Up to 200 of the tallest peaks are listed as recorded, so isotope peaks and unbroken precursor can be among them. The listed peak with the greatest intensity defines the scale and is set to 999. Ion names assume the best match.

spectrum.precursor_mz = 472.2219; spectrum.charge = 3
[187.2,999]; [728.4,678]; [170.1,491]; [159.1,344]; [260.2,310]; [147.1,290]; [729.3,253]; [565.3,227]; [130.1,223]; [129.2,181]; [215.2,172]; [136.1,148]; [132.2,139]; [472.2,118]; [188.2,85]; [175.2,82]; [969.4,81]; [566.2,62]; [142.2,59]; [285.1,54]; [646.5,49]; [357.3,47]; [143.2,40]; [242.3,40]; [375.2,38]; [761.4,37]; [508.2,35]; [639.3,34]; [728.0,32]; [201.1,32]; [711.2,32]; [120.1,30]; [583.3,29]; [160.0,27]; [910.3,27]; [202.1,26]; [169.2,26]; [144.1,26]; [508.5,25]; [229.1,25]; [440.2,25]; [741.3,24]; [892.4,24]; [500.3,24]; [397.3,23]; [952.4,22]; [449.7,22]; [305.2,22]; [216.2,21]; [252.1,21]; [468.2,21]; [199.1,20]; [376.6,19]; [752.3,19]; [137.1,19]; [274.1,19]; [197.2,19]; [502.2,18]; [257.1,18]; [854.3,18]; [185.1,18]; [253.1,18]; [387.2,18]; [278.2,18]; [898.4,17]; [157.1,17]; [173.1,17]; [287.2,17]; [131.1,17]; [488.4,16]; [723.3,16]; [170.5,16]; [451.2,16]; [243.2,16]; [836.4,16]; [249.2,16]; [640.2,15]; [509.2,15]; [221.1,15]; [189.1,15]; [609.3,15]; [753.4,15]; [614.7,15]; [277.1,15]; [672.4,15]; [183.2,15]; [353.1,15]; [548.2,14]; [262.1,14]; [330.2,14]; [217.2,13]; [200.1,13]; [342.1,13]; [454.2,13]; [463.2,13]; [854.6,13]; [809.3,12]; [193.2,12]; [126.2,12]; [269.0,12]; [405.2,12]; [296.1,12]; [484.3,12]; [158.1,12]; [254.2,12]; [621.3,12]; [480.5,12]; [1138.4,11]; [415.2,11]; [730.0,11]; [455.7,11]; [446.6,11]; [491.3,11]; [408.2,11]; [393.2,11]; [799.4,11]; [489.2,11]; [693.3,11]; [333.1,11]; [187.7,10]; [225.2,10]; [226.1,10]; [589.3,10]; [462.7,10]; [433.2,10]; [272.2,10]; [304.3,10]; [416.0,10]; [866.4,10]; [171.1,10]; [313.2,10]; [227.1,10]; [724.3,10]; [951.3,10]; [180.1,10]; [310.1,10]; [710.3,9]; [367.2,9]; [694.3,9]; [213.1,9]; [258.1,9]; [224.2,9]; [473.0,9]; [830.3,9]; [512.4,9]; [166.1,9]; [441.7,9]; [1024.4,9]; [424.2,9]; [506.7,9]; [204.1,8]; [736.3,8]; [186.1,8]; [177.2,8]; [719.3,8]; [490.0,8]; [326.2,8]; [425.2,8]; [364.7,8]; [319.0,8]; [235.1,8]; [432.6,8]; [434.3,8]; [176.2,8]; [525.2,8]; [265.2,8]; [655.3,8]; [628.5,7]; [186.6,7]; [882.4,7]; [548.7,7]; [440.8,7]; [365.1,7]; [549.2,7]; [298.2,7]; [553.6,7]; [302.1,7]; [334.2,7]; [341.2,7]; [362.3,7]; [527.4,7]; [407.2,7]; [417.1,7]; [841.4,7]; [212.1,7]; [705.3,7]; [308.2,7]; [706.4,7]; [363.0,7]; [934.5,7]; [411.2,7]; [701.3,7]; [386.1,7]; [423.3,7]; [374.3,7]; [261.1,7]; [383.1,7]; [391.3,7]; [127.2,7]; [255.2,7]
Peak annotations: 147.1 is y(1), 260.2 is y(2), 646.5 is y(6), 761.4 is y(7), 449.7 is y(8)++, 129.2 is y(1)-H2O, 130.1 is y(1)-NH3, 242.3 is y(2)-H2O, 357.3 is y(3)-H2O, 500.3 is b(4)-NH3, 910.3 is b(8)-NH3, 159.1 is imm W
ID: WDTNHDGTIDIK (99%)
Modified residues: none; Chemical formula: C61H91N17O22; Calculated mass: 1413.6525 Da; Measured neutral mass: 1413.644 Da

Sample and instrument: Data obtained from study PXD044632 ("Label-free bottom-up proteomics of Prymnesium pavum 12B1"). Sample: Prymnesium parvum. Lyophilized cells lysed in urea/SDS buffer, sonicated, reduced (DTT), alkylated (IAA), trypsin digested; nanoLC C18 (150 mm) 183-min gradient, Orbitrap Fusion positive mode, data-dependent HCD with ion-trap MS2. Enzymatic digestion was performed using trypsin. Recorded with HCD fragmentation (instrument: Orbitrap Fusion). Low-resolution MS/MS; allow 0.5 m/z on fragment masses.